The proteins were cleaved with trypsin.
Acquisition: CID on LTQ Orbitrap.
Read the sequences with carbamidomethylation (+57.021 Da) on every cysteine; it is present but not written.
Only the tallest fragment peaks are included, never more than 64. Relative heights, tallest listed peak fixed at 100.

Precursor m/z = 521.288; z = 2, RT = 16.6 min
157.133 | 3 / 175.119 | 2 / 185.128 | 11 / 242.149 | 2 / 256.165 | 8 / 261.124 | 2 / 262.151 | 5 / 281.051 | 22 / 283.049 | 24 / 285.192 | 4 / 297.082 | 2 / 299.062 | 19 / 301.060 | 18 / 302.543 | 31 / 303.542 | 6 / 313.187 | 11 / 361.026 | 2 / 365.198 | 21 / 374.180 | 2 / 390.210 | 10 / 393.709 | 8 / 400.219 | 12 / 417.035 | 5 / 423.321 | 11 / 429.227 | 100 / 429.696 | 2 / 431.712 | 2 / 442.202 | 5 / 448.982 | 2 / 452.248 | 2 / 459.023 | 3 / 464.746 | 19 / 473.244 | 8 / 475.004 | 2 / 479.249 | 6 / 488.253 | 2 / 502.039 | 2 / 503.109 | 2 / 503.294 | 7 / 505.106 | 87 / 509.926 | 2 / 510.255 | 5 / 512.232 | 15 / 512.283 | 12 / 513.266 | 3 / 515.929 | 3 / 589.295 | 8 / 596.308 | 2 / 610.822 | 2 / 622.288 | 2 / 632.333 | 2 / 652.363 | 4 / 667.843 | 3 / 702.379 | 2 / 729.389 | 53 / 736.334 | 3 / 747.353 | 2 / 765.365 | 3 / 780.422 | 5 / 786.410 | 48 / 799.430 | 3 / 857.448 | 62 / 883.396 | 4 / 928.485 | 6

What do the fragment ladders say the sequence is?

Converting the precursor at m/z 521.288 (2+) to neutral mass gives 1040.561 Da.

Take water plus a proton (19.018) as the start and read the y series from the C-terminus:
y1 175.119: +156.101 = R
y2 262.151: +87.032 = S
y3 390.210: +128.059 = Q
y4 503.294: +113.084 = L/I
y5 632.333: +129.039 = E
y6 729.389: +97.056 = P
y7 786.410: +57.021 = G
y8 857.448: +71.038 = A
y9 928.485: +71.037 = A
The last y ion falls 113.08 short of MH+, which corresponds to L/I

b series read N-terminus first; origin at a proton (1.007):
b2 185.128: +184.121 = possibly A + L/I (order not shown)
b3 256.165: +71.037 = A
b4 313.187: +57.022 = G
b ion 652.363: +339.176 = an unresolved gap
b ion 780.422: +128.059 = Q
Step from the last b ion to MH+ less water: 243.14 = possibly D + K, or R + S (order not shown)

Calculated mass 1040.561 Da; matched peptide IAAGPEIQSR. These steps cannot tell L from I.

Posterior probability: 99%
Labelled peaks: 175.119 = y1, 262.151 = y2, 390.210 = y3, 503.294 = y4, 632.333 = y5, 729.389 = y6, 365.198 = y6(2+), 786.410 = y7, 393.709 = y7(2+), 857.448 = y8, 429.227 = y8(2+), 928.485 = y9, 464.746 = y9(2+), 185.128 = b2, 256.165 = b3, 313.187 = b4, 652.363 = b7, 780.422 = b8, 157.133 = a2, 285.192 = a4, 512.283 = precursor-18(2+), 242.149 = int. IQ